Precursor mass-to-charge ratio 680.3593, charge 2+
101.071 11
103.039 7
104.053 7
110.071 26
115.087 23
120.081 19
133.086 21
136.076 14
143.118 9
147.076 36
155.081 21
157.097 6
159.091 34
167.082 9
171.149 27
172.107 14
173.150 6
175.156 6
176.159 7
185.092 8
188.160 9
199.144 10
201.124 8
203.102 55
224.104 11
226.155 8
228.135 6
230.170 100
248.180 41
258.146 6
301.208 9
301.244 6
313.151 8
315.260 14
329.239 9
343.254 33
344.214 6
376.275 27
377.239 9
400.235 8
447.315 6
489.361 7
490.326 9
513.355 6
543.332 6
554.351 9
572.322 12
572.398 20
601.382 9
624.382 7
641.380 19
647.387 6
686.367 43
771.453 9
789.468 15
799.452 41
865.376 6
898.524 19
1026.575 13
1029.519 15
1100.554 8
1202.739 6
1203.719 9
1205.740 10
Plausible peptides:
#1 (+229.16)-NLDNLVQMPS [confident]
Modified residues: a TMT 6/10/11-plex tag on the N-terminus | Calculated mass: 1358.7067 Da | Share of listed intensity explained: 32% | Bonds covered: 7 of 9 | Neutral mass: 1358.704 Da | Order not fixed by the main ion series: L2-D3, P9-S10
Peak labels:
y(2) 203.102
b(1) 344.214
b(3) 572.322
b(4) 686.367
b(5) 799.452
b(6) 898.524
b(7) 1026.575
y(2)-H2O 185.092
a(5) 771.453
imm Q 101.071
imm M 104.053
intact tag 230.170

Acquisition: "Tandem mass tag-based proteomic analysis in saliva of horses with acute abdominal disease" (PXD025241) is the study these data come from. Sample: Equus caballus. The sample: material: saliva; mixed conditions: acute abdominal disease and healthy horses with pooled internal standard. Protease used: trypsin. Source instrument: Q Exactive Plus.